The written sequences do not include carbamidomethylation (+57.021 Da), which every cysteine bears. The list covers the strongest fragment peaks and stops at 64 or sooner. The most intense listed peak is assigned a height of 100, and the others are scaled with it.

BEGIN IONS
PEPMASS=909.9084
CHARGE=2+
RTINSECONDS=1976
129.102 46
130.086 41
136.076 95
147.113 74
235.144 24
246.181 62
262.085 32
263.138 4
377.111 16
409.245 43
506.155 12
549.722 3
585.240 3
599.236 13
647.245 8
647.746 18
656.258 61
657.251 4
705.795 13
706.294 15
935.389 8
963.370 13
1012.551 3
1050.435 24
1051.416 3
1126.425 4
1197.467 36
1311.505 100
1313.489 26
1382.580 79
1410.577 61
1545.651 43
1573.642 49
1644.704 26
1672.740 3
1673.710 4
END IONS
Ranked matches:
1. TCDEWDRYANVYVK 0.99
Elemental formula: C80H115N21O26S
Calculated monoisotopic mass: 1817.8043 Da
Precursor error: -1.1 ppm
Explained intensity: 90%
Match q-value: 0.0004
Precursor neutral mass: 1817.802 Da
Residues whose order the peaks leave open: T1-C2, W5-D6
Peak annotations: y1-H2O (129.102), y1-NH3 (130.086), Imm-Y (136.076), y1 (147.113), VY-CO internal (235.144), y2 (246.181), b2 (262.085), VY internal (263.138), b3 (377.111), y3 (409.245), b4 (506.155), b9++ (599.236), b10-H2O++ (647.245), b10-NH3++ (647.746), b10++ (656.258), b11++ (705.795), b11++ isotope (706.294), b7 (963.370), y8 (1012.551), b8 (1126.425), b9 (1197.467), b10 (1311.505), a11 (1382.580), b11 (1410.577), a12 (1545.651), b12 (1573.642)

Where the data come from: Proteins were cut into peptides with trypsin. Instrument = Q Exactive.